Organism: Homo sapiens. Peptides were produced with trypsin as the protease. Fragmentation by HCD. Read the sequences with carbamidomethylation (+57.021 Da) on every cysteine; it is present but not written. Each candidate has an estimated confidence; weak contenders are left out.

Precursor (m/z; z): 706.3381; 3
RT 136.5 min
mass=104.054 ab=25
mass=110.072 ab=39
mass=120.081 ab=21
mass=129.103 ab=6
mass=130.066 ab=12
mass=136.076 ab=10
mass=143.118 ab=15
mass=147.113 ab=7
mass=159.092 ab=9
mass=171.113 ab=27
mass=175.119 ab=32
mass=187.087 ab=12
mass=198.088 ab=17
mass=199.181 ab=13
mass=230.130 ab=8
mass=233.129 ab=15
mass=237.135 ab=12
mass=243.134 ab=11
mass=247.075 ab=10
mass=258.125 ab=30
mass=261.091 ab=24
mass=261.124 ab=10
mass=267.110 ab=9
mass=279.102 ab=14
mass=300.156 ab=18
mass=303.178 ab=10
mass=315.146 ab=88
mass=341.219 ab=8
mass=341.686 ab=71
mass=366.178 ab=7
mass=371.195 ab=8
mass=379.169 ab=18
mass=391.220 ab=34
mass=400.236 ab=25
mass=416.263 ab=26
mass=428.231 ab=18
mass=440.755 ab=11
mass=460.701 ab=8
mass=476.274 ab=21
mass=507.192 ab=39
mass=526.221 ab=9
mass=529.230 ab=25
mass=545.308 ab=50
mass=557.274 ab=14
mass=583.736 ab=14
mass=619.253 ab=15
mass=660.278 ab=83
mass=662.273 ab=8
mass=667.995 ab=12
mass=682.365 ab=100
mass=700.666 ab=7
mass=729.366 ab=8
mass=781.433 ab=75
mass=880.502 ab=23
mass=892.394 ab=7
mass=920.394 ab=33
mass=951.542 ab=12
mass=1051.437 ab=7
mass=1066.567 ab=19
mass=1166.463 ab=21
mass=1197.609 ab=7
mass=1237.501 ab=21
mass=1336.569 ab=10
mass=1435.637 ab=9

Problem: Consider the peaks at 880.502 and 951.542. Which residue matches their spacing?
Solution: It works out to 71.040, which fits alanine (A) (residue mass 71.037).

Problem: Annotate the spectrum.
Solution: 104.05 imm M | 110.07 imm H | 136.08 imm Y | 143.12 AV-28 internal | 171.11 AV internal | 175.12 y1 | 233.13 PY-28 internal | 237.14 VH internal | 243.13 EI internal | 247.08 MD internal | 261.09 EM internal | 261.12 PY internal | 267.11 HE internal | 303.18 y2 | 341.69 y5^2 | 366.18 VHE internal | 371.20 EIQ internal | 379.17 b6^2 | 391.22 y6^2 | 416.26 y3 | 440.76 y7^2 | 460.70 b7^2 | 476.27 y8^2 | 507.19 PYMD internal | 526.22 b8^2 | 545.31 y4 | 583.74 b9^2 | 619.25 b10^2 | 660.28 b5 | 668.00 y16^3 | 682.37 y5 | 700.67 parent-17^3 | 729.37 y12^2 | 781.43 y6 | 880.50 y7 | 920.39 b7 | 951.54 y8 | 1051.44 b8 | 1066.57 y9 | 1166.46 b9 | 1197.61 y10 | 1237.50 b10 | 1336.57 b11 | 1435.64 b12

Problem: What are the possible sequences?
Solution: {"DRQEMPYMDAVVHEIQR": "firm"}